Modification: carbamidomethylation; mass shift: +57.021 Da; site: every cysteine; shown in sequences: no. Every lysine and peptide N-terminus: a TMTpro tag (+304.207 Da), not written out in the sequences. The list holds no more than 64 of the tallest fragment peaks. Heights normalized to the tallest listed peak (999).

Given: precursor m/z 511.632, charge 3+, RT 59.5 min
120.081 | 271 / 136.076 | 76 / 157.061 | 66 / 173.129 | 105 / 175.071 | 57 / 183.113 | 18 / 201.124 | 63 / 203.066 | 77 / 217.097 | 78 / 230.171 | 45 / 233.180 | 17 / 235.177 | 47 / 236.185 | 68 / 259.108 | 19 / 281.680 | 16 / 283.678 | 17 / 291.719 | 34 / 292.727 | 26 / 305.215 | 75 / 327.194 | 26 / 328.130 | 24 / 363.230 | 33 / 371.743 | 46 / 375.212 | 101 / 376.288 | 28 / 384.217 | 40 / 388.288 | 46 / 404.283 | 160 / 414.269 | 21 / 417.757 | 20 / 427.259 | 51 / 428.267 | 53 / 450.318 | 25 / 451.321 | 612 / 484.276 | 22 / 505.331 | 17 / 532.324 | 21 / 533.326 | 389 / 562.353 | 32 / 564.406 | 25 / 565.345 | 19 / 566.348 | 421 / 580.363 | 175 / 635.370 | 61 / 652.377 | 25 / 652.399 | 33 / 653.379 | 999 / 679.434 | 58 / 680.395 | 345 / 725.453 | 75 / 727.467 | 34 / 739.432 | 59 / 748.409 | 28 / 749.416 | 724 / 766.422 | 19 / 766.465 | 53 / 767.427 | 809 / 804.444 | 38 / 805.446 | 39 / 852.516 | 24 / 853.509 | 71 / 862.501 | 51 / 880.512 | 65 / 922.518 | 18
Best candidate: VEFSISDK
Confidence in the match: very high, 99%
Other possibilities: nothing close
PTMs: only the fixed ones | Share of listed intensity explained: 77% | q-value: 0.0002 | Protein: Cold shock domain-containing protein E1 (Csde1, Q91W50) | Protein positions: 489-496 | Organism: Mus musculus | Measured neutral mass: 1531.874 Da | Stretches of unproven order: none
Ion assignments: 653.379 y3+, 767.427 b4+, 749.416 b4-H2O+, 451.321 y1+, 566.348 y2+, 533.326 b2+, 680.395 b3+, 120.081 imm F, 404.283 b1+, 173.129 int SI-CO, 203.066 int SD, 305.215 tag ion, 880.512 b5+, 201.124 int SI, 635.370 y3-H2O+, 739.432 a4+, 175.071 int SD-CO, 766.465 y4+, 862.501 b5-H2O+, 652.399 a3+, 376.288 a1+, 327.194 y3++, 852.516 a5+, 183.113 int SI-H2O, 505.331 a2+, 283.678 y2++

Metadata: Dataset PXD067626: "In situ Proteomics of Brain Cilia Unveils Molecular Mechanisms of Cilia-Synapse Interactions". Derived from Mus musculus. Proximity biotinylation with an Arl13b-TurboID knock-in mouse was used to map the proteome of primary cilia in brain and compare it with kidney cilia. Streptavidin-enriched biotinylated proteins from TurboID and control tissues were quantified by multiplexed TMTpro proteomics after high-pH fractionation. Digestion was done with trypsin. Ion dissociation was performed by HCD.